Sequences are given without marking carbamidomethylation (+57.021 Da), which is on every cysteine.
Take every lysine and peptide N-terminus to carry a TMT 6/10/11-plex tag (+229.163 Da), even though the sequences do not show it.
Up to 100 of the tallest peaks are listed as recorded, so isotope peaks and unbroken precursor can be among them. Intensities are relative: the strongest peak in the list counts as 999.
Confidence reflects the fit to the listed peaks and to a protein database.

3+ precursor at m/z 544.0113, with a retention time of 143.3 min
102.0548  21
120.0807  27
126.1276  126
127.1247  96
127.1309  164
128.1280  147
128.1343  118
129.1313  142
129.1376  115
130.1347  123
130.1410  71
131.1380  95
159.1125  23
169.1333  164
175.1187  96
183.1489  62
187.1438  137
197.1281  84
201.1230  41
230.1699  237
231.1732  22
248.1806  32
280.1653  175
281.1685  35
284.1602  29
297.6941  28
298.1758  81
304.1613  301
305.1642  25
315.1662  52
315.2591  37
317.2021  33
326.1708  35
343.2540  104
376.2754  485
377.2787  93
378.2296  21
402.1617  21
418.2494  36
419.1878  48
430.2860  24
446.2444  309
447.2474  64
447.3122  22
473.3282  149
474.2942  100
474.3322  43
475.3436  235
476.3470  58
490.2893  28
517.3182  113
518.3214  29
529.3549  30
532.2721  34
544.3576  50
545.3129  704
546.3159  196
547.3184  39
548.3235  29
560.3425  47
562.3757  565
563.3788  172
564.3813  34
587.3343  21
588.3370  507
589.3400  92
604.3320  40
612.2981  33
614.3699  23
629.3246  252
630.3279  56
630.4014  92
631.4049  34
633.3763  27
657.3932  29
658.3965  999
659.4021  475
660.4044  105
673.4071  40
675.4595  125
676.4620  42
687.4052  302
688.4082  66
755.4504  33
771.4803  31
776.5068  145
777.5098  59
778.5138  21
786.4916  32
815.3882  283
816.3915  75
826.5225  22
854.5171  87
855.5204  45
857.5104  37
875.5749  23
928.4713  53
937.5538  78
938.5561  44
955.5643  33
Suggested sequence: SEVIPVTISVK, 99%
Mods: only the fixed ones
Matched intensity: 60%
Bonds covered: 9 of 10
Protein match: Acetyl-CoA acetyltransferase, mitochondrial (ACAT1, A0A4X1UYA3)
Order not fixed by the main ion series: V3-I4
Peaks accounted for: 102.05 -> imm. E | 126.13 -> reporter ion | 127.12 -> reporter ion | 127.13 -> reporter ion | 128.13 -> reporter ion | 128.13 -> reporter ion | 129.13 -> reporter ion | 129.14 -> reporter ion | 130.13 -> reporter ion | 130.14 -> reporter ion | 131.14 -> reporter ion | 169.13 -> int PV-CO | 197.13 -> int PV | 201.12 -> int VT | 230.17 -> cleaved tag | 231.17 -> cleaved tag M+1 | 280.17 -> int PVT-H2O | 281.17 -> int PVT-H2O M+1 | 298.18 -> int PVT | 317.20 -> b1 | 376.28 -> y1 | 377.28 -> y1 M+1 | 418.25 -> a2 | 446.24 -> b2 | 447.25 -> b2 M+1 | 475.34 -> y2 | 476.35 -> y2 M+1 | 517.32 -> a3 | 518.32 -> a3 M+1 | 562.38 -> y3 | 563.38 -> y3 M+1 | 564.38 -> y3 M+2 | 630.40 -> a4 | 631.40 -> a4 M+1 | 658.40 -> b4 | 659.40 -> b4 M+1 | 660.40 -> b4 M+2 | 675.46 -> y4 | 676.46 -> y4 M+1 | 755.45 -> b5 | 776.51 -> y5 | 777.51 -> y5 M+1 | 778.51 -> y5 M+2 | 826.52 -> a6 | 854.52 -> b6 | 855.52 -> b6 M+1 | 875.57 -> y6 | 937.55 -> b7-H2O | 938.56 -> b7-H2O M+1 | 955.56 -> b7

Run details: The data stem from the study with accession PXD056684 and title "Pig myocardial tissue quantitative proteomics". Biological source: Sus scrofa domesticus. The sample: strain: Large White; material: myocardial tissue. Proteins were digested with trypsin. Measured on Orbitrap Fusion (HCD).